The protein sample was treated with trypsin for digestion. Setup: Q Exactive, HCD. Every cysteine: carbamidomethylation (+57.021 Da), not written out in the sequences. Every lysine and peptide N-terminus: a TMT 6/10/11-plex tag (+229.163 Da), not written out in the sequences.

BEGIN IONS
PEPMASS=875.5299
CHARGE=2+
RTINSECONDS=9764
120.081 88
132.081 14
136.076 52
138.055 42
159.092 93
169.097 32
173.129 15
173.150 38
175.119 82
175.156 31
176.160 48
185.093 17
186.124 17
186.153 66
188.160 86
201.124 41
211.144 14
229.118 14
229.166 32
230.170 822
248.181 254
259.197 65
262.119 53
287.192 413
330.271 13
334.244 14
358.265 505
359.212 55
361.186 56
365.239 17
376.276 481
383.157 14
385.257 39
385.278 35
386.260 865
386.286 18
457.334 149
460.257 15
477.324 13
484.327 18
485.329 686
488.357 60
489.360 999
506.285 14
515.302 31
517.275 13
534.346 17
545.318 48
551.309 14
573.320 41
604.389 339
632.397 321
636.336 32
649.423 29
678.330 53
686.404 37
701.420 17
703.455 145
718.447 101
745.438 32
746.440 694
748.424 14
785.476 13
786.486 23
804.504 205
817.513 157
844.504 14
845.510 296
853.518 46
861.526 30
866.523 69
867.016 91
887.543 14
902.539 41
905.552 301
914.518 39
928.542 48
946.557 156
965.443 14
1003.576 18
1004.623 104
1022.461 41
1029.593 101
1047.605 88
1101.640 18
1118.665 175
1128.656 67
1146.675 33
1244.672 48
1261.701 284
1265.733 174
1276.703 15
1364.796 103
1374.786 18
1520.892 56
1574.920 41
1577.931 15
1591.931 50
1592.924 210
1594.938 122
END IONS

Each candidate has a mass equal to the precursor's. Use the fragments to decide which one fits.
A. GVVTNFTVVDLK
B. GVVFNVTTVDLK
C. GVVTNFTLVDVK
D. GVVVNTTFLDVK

B, namely GVVFNVTTVDLK.

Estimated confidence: 99%
Assignments:
y1: 376.276
y2: 489.360
y3: 604.389
y4: 703.455
y5: 804.504
y6: 905.552
y7: 1004.623
y8: 1118.665
y9: 1265.733
y10: 1364.796
b1: 287.192
b2: 386.260
b3: 485.329
b4: 632.397
b5: 746.440
b6: 845.510
b7: 946.557
b8: 1047.605
b9: 1146.675
b10: 1261.701
b11: 1374.786
y5-H2O: 786.486
y6-H2O: 887.543
y8-NH3: 1101.640
b7-H2O: 928.542
b8-H2O: 1029.593
b9-H2O: 1128.656
b10-NH3: 1244.672
a1: 259.197
a2: 358.265
a3: 457.334
a5: 718.447
a6: 817.513
p-H2O(2+): 866.523
p-NH3(2+): 867.016
VT-CO internal: 173.129
VT internal: 201.124
DL internal: 229.118
FN internal: 262.119
VFN internal: 361.186
VVFN internal: 460.257
Imm-F: 120.081
whole tag: 230.170